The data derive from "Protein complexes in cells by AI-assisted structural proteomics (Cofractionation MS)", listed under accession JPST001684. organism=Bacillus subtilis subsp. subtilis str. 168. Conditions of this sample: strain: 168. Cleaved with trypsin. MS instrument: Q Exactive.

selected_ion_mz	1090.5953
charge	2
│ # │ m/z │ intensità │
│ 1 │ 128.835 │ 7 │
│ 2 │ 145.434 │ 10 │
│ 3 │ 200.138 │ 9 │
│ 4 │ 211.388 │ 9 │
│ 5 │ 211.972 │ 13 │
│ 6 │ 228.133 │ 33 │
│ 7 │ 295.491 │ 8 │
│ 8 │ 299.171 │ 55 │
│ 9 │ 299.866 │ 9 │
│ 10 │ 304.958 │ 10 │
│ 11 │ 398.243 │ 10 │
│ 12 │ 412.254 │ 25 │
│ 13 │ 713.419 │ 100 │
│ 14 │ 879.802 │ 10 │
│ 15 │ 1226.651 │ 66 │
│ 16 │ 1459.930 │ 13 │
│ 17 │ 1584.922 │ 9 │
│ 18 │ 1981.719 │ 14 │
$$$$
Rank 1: NIALVSDAGLPTISDPGAEIVK - 0.60
Precursor neutral mass: 2179.176 Da
Marked peaks: y7 at 713.42; y12 at 1226.65; b2 at 228.13; b3 at 299.17; b4 at 412.25; a2 at 200.14